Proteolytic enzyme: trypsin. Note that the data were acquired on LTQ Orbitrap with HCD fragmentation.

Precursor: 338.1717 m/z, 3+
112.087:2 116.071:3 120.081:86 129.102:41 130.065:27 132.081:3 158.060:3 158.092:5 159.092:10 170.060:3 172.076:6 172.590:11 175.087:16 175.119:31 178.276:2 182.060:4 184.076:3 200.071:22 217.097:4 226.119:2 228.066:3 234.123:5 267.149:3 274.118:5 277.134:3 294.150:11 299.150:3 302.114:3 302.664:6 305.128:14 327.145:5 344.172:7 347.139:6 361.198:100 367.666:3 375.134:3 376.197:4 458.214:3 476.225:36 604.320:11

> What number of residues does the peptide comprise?
Residues: 7.

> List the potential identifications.
NFFKDWR 99%

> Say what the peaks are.
y_2 = 361.198, imm. F = 120.081, y_3 = 476.225, y_1 = 175.119, y_4 = 604.320, y_4-17^2 = 294.150, y_2-17^2 = 172.590, imm. W = 159.092, y_2-17 = 344.172, y_4^2 = 302.664, int(DW-28) = 274.118, a_2 = 234.123, y_1-17 = 158.092, y_5^2 = 376.197, y_3-18 = 458.214, int(DW) = 302.114, imm. R-17 = 112.087

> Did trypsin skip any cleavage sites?
Cleavage was missed after K4, for a total of 1.

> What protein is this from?
DNA topoisomerase 1 (Top1, Q04750), residues 279 to 285.

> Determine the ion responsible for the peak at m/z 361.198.
Identity of m/z 361.198: y_2 - the last 2 residues (WR), charge 1+.

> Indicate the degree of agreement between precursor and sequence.
The theoretical value, m/z 338.1715, yields a relative error of +0.6 ppm.